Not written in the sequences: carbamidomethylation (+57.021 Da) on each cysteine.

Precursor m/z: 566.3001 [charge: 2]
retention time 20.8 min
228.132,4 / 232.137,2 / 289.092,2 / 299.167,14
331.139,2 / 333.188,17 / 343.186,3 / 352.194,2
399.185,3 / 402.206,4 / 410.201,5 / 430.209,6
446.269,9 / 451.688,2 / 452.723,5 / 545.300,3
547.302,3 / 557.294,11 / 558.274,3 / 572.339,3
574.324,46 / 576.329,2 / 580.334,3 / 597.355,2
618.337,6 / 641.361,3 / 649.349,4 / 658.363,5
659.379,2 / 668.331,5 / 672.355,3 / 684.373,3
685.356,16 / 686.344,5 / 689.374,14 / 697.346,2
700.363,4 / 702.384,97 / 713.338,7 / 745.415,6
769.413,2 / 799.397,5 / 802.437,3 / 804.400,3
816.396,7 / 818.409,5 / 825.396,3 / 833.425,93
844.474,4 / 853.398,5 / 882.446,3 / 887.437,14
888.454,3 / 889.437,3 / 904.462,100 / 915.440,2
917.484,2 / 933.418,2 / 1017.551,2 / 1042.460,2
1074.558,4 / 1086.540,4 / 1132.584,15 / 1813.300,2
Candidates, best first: {"GGIAMQQLTGR": "firm, 99%"}
Modified residues: none; Theoretical neutral mass: 1130.5866 Da; Precursor mass error: -0.9 ppm; Bond coverage: 9 of 10; From protein: Phospholipid/glycerol acyltransferase domain-containing protein (PDIGIT_LOCUS3651, A0A9W4U6C2); Position in protein: 178-188; Taxon: Periconia digitata
Explained peaks: y8 = 904.46 | y6 = 702.38 | y7 = 833.43 | y5 = 574.32 | y3 = 333.19 | y6-NH3 = 685.36 | y8-NH3 = 887.44 | b4 = 299.17 | p-H2O²⁺ = 557.29 | y4 = 446.27 | y7-NH3 = 816.40 | b5 = 430.21 | b8 = 799.40 | b7-H2O = 668.33 | b3 = 228.13 | y10 = 1074.56 | y6-H2O = 684.37 | y6-NH3²⁺ = 343.19 | b6 = 558.27 | b9-H2O = 882.45 | y9 = 1017.55 | y2 = 232.14 | int. AMQ = 331.14
Another precursor seems to contribute: ESDIAALTADK [z=2] - y5 = 547.30 | y6 = 618.34 | y7 = 689.37 | y9 = 917.48

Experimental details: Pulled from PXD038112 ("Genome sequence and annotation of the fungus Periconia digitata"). The sample was prepared from Periconia digitata. Proteins were subjected to digestion with trypsin. Recorded on timsTOF Pro.